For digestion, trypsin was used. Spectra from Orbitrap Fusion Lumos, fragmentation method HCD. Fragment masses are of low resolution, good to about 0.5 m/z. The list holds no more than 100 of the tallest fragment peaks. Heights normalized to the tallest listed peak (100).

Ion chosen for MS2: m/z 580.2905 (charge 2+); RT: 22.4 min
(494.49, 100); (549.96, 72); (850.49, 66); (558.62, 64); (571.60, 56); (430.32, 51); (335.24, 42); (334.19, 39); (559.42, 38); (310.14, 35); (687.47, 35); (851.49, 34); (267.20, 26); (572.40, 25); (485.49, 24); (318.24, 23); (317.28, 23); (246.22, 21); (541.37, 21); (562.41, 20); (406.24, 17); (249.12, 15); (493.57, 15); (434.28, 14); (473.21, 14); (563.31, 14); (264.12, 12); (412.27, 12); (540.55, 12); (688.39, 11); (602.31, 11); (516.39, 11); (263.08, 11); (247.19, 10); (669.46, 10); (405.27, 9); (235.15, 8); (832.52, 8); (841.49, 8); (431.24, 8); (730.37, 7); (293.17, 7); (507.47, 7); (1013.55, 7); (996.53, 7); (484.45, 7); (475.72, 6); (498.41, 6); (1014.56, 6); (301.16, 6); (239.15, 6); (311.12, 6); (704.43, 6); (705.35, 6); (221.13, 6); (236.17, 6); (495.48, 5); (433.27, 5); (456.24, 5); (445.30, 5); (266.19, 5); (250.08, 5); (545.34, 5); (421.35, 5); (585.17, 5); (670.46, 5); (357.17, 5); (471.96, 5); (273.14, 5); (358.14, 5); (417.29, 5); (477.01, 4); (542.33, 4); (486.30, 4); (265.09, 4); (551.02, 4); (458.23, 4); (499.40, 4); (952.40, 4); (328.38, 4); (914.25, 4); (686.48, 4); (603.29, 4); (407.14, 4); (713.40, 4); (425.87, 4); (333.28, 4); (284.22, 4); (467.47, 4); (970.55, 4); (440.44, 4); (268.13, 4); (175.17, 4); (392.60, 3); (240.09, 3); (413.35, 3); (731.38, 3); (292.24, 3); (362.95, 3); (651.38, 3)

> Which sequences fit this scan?
[Carbamyl]-EHYEKPSVK
Chance of being right: 85%

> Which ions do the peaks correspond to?
246.22 y2 | 310.14 b2 | 333.28 y3 | 412.27 y4-H2O | 430.32 y4 | 431.24 y4 M+1 | 445.30 a3 | 473.21 b3 | 494.49 y8++ | 541.37 y5-NH3 | 542.33 y5-NH3 M+1 | 571.60 prec-H2O++ | 602.31 b4 | 603.29 b4 M+1 | 669.46 y6-H2O | 687.47 y6 | 688.39 y6 M+1 | 713.40 b5-NH3 | 730.37 b5 | 731.38 b5 M+1 | 832.52 y7-H2O | 850.49 y7 | 851.49 y7 M+1 | 970.55 y8-NH3 | 996.53 b8-NH3 | 1013.55 b8

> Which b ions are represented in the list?
b2, b3, b4, b5 and b8.

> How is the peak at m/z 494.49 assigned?
m/z: 494.49 | Ion: y8++ | Description: the last 8 residues (HYEKPSVK), charge 2+

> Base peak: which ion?
m/z: 494.49 | Ion: y8++ | Description: the last 8 residues (HYEKPSVK), charge 2+

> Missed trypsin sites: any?
Missed cleavages: none.